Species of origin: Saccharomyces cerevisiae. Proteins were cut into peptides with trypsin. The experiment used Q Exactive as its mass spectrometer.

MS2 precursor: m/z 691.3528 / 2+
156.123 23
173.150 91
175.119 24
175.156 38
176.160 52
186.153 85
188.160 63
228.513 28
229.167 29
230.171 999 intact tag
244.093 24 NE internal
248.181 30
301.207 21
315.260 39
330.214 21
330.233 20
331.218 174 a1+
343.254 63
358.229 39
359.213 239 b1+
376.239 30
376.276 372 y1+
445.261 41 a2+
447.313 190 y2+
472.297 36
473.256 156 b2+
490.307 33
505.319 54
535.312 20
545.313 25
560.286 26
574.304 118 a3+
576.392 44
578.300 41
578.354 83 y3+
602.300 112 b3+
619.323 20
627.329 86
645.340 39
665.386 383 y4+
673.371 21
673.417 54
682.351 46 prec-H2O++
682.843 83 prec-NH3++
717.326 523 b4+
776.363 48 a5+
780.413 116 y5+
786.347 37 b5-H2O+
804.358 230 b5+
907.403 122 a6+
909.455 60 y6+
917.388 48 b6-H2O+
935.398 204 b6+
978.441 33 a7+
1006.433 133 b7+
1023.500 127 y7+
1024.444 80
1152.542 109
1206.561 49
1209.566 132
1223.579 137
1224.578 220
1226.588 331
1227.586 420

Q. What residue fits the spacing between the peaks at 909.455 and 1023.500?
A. Gap 114.045: asparagine (N), residue mass 114.043.

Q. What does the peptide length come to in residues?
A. 8 residues in total.

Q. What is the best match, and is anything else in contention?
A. {"[TMT6plex]-ENEDSMAK[TMT6plex]": "99%"}

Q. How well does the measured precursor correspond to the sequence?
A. m/z calculated: 691.3553. Resulting error: -3.6 ppm.

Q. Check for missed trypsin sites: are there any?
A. Missed cleavages: none.